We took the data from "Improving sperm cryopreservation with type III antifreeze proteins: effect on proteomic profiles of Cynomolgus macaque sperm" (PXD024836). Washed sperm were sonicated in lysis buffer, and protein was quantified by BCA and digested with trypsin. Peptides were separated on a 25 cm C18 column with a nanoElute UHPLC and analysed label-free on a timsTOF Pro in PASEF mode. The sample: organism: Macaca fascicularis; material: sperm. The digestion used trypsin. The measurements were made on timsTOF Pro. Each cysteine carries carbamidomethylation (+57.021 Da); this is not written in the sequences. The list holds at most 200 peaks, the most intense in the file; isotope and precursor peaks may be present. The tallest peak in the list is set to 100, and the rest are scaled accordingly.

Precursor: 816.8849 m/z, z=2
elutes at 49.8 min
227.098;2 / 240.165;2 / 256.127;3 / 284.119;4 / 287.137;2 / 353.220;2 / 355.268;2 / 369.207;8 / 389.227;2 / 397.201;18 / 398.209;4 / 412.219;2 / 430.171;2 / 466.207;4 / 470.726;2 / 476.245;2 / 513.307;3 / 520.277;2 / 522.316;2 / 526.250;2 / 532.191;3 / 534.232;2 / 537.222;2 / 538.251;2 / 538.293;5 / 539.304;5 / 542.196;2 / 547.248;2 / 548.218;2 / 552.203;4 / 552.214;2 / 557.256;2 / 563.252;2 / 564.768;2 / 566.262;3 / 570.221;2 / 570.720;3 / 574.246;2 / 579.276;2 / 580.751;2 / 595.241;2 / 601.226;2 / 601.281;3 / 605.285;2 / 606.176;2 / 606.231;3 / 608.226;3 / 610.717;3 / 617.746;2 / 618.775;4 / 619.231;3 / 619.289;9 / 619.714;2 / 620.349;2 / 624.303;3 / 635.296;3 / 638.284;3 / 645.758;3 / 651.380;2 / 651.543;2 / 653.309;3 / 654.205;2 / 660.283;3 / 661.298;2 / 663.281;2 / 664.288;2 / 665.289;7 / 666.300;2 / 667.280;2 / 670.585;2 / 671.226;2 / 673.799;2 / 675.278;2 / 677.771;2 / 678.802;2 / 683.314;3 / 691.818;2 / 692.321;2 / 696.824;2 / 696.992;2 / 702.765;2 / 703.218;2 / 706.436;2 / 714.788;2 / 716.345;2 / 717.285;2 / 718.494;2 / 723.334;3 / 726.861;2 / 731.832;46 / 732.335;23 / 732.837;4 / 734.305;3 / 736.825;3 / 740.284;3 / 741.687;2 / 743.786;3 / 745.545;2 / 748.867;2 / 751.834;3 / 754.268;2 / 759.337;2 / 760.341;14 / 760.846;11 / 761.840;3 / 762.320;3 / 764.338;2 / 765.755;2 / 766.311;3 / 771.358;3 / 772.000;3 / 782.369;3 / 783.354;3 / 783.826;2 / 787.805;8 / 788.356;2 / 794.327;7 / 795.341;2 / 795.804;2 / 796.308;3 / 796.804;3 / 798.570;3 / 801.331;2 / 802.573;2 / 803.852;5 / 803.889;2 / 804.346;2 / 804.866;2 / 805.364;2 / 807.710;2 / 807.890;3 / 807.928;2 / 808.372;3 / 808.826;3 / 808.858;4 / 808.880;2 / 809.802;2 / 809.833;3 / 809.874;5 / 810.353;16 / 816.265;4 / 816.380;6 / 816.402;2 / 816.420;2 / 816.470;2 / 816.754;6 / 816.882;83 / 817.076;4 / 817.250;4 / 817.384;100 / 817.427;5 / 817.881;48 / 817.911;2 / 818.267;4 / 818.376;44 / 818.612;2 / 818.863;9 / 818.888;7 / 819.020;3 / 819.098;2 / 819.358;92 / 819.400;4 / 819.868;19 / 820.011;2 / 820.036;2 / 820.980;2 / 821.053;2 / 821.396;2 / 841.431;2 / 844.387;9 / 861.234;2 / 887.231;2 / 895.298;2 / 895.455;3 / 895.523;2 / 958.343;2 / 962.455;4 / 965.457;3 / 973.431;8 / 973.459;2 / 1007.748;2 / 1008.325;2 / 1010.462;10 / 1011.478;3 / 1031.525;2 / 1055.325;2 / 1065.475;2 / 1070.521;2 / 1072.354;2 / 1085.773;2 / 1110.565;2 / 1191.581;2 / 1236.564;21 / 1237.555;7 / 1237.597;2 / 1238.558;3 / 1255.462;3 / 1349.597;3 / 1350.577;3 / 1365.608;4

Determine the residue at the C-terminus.
Arginine, R.

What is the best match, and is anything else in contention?
LGPEPEDLEDLYSR
Conf.: very strong, 99%

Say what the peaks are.
240.165 → a3+
284.119 → internal GPE
369.207 → a4+
397.201 → b4+
476.245 → b5-H2O+
520.277 → y4-H2O+
538.293 → y4+
605.285 → b6-H2O+
618.775 → y10++
653.309 → y5+
683.314 → y11++
723.334 → y12-NH3++
731.832 → y12++
732.335 → y12++ iso1
732.837 → y12++ iso2
751.834 → y13-NH3++
760.341 → y13++
760.846 → y13++ iso1
764.338 → y6-H2O+
782.369 → y6+
807.890 → precursor-H2O++
808.372 → precursor-NH3++
808.880 → precursor-NH3++ iso1
816.882 → precursor++
817.384 → precursor++ iso1
817.881 → precursor++ iso2
818.376 → precursor++ iso3
895.455 → y7+
962.455 → b9-H2O+
1010.462 → y8+
1236.564 → y10+
1365.608 → y11+